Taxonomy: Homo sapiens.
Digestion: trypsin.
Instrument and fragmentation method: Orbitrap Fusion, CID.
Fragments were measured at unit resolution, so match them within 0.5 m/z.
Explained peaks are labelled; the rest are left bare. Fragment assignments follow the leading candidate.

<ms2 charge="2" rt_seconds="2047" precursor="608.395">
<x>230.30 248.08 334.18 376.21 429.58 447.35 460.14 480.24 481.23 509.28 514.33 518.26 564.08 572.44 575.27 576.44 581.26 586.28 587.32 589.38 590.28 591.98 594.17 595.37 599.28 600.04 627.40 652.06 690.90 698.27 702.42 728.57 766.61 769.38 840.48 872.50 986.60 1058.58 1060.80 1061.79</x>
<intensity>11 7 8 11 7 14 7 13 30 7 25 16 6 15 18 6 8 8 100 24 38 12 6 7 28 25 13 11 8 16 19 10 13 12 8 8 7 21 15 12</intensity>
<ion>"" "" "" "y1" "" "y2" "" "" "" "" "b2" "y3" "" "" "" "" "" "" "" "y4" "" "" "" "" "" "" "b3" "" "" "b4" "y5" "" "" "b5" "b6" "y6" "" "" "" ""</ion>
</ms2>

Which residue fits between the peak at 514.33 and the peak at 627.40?
The residue mass of leucine or isoleucine (L/I) is 113.08, which matches the gap of 113.07.

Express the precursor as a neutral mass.
A neutral mass of 1214.775 Da follows from (m/z − 1.00728) × 2.

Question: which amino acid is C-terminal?
Lysine (K)

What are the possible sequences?
(tmt)-NK(ac)LAAAK(tmt), very likely, 90% / (tmt)-NK(ac)IAAAK(tmt), long shot, 5%
Leucine and isoleucine cannot be told apart here.

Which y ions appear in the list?
y1, y2, y3, y4, y5 and y6.